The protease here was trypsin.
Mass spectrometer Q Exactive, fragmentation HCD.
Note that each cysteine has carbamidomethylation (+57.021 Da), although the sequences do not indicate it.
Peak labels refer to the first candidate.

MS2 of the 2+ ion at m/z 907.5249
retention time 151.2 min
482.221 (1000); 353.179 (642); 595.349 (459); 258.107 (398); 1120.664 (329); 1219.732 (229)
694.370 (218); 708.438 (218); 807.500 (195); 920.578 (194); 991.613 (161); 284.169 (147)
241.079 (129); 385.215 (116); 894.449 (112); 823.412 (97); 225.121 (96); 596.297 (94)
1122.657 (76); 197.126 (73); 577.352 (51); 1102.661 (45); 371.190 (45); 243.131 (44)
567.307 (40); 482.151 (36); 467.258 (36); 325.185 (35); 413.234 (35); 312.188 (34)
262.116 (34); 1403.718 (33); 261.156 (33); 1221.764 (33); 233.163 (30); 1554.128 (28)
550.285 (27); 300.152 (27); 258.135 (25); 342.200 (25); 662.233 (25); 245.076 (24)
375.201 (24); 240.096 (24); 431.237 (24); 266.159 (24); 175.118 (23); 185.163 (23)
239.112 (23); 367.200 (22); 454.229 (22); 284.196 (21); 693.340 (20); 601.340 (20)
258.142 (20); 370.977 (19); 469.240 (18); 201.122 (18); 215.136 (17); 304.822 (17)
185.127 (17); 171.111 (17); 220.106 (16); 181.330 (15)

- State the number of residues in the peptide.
  The peptide is 16 residues long.

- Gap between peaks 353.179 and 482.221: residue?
  The gap comes to 129.042. The residue that fits is glutamate (E), residue mass 129.043.

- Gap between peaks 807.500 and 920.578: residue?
  The residue matching the gap of 113.078 is leucine or isoleucine (L/I), residue mass 113.084.

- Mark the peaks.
  * 185.127 = internal-AL
* 197.126 = a2
* 215.136 = internal-LT
* 225.121 = b2
* 239.112 = internal-TH
* 240.096 = internal-QE-18
* 243.131 = internal-EL
* 258.107 = internal-QE
* 266.159 = y2-18
* 284.169 = y2
* 284.196 = internal-ALV
* 300.152 = internal-VEA
* 312.188 = internal-PLT
* 325.185 = a3
* 342.200 = internal-ELV
* 353.179 = b3
* 371.190 = internal-IQE
* 385.215 = y3
* 413.234 = internal-LVEA
* 454.229 = a4
* 482.221 = b4
* 595.349 = y5
* 694.370 = b6
* 708.438 = y6
* 807.500 = y7
* 823.412 = b7
* 894.449 = b8
* 920.578 = y8
* 991.613 = y9
* 1102.661 = y10-18
* 1120.664 = y10
* 1219.732 = y11

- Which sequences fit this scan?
    (-17.03)-QIQELVEALVLPLTHK | 99%

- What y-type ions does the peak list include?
  y2, y3, y5, y6, y7, y8, y9, y10 and y11.

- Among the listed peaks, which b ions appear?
  b2, b3, b4, b6, b7 and b8.

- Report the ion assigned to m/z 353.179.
  m/z 353.179 is assigned as b3, that is, the first 3 residues (QIQ), charge 1+.

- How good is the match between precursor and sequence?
  The theoretical m/z is 907.5247, which gives an error of +0.2 ppm.